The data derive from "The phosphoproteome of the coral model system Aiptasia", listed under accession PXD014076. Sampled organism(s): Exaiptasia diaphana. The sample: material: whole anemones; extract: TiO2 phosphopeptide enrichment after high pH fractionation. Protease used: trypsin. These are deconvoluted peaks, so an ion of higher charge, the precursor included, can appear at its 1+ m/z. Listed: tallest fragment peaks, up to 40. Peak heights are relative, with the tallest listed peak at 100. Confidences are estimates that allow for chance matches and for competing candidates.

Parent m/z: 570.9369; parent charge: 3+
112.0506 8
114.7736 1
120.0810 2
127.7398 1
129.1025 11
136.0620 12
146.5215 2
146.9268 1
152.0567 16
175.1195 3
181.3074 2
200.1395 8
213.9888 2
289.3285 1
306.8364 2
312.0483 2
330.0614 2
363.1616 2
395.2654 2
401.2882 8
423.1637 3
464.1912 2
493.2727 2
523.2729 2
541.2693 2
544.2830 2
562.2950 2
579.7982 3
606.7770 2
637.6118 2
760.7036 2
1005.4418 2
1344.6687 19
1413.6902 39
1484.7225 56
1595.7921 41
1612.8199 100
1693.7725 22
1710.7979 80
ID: KAS[Phospho]WNERNEDLLR
P(correct): 0.99
Other contenders: none
Mods: phosphorylation on S3
Formula: C69H112N23O26P
Monoisotopic mass: 1709.7886 Da
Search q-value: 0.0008
Protein: Protein unc-13 homolog B (A0A913XDT1)
Residues: 326-338
Fragment annotation: 175.1195: y(1)+, 200.1395: b(2)+, 401.2882: y(3)+, 579.7982: y(9)++, 606.7770: b(10)-H3PO4++, 1344.6687: y(10)+, 1413.6902: y(11)-H3PO4+, 1484.7225: y(12)-H3PO4+, 1710.7979: prec+